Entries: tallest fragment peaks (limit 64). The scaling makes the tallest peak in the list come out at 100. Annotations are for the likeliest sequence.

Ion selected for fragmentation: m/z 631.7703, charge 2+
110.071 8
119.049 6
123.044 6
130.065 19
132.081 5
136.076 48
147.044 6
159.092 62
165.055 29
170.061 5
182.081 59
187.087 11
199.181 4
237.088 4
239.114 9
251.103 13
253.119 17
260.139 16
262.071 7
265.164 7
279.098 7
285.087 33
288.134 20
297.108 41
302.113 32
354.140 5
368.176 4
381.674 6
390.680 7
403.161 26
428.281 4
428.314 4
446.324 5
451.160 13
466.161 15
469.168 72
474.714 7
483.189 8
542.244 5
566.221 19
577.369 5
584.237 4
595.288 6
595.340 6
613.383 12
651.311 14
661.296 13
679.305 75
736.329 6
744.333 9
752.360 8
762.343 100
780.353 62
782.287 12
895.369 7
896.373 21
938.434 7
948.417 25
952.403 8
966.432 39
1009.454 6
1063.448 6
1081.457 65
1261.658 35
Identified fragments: 110.071 -> imm H | 136.076 -> imm Y | 159.092 -> imm W | 182.081 -> y1 | 239.114 -> b2 | 260.139 -> internal-TW-CO | 279.098 -> y2-H2O | 288.134 -> internal-TW | 297.108 -> y2 | 302.113 -> internal-WD | 354.140 -> b3 | 381.674 -> b7-H2O 2+ | 390.680 -> b7 2+ | 403.161 -> internal-TWD | 451.160 -> b4-H2O | 469.168 -> b4 | 474.714 -> b8-H2O 2+ | 483.189 -> y3 | 566.221 -> b5 | 584.237 -> y4 | 651.311 -> a6 | 661.296 -> b6-H2O | 679.305 -> b6 | 752.360 -> a7 | 762.343 -> b7-H2O | 780.353 -> b7 | 938.434 -> a8 | 948.417 -> b8-H2O | 966.432 -> b8 | 1063.448 -> b9-H2O | 1081.457 -> b9
Interpretation: HTDDPLTWDY, probability 99%
Formula: C57H75N13O20
Theoretical neutral mass: 1261.5251 Da
Mass error: +0.7 ppm
Share of listed intensity explained: 72%
Measured neutral mass: 1261.526 Da
Residues whose order the peaks leave open: H1-T2

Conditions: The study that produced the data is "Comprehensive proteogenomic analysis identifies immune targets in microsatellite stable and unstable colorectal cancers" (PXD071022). Taxon: Homo sapiens. Recorded for this sample: material: primary tumor tissue (rectum); clinical group: rectum adenocarcinoma; extract: HLA class I peptides (W6/32 immunoprecipitation). No protease was added before measurement. Data acquired on Orbitrap Ascend.